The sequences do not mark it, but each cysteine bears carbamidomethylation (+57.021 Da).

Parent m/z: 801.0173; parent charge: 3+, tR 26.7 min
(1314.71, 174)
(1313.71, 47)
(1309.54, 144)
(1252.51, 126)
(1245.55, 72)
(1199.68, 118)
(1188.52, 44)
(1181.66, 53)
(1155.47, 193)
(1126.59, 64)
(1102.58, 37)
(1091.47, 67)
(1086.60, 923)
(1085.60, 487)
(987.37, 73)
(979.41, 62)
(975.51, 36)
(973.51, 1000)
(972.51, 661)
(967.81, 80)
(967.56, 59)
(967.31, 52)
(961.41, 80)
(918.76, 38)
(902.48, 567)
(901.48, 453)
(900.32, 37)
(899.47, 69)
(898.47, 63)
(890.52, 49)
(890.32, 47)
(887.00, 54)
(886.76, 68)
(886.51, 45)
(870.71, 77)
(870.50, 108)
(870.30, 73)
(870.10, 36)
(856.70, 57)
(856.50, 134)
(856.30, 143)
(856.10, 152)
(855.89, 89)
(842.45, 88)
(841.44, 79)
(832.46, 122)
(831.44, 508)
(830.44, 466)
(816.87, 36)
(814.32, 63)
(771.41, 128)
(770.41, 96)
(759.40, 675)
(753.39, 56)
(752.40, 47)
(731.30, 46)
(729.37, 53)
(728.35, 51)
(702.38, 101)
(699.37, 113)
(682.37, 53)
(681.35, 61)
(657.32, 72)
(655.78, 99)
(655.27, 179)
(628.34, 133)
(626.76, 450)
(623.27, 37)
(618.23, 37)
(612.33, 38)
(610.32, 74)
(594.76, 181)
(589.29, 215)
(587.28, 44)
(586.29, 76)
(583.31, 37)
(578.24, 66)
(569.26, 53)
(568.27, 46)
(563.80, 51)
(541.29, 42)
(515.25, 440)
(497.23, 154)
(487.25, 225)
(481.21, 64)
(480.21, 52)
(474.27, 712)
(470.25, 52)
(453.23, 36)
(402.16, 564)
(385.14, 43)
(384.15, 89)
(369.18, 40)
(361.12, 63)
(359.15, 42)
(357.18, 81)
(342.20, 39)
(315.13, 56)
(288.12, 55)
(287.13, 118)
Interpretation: ACEAEGLTFIGPPASAM(+15.99)DSM(+15.99)GEK 90%
Elemental formula: C99H157N25O38S3; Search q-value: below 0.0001; Protein: Propionyl-CoA carboxylase, alpha subunit (pccA, Q1DDA2); Position in protein: 96-118; Observed mass: 2400.030 Da; Order not fixed by the main ion series: A1-E3, A4-L7, T8-F9, P13-A14, S15-S19, M20-K23
Peak identities: 480.21 (y4); 987.37 (y9); 1155.47 (y11); 578.24 (y11^2+); 1252.51 (y12); 626.76 (y12^2+); 1309.54 (y13); 655.27 (y13^2+); 361.12 (b3); 731.30 (b7); 979.41 (b9); 1091.47 (y11-64); 1188.52 (y12-64); 594.76 (y12-64^2+); 1245.55 (y13-64); 814.32 (b8-18); 961.41 (b9-18)
Looks chimeric with: SAQDIIAAAGIDPTTR/2 at m/z 800.42, with 287.13 (b3); 402.16 (b4); 474.27 (y4); 515.25 (b5); 589.29 (y5); 699.37 (b7); 702.38 (y6); 759.40 (y7); 770.41 (b8); 830.44 (y8); 841.44 (b9); 901.48 (y9); 972.51 (y10); 1085.60 (y11); 1313.71 (y13)

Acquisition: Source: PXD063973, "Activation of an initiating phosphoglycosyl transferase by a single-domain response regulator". Taxon: Myxococcus xanthus DK 1622. Conditions of this sample: strain: DK1622 background; material: cells. The digesting enzyme was trypsin. The peptide ions were fragmented by HCD; the mass spectrometer was Orbitrap Exploris 480.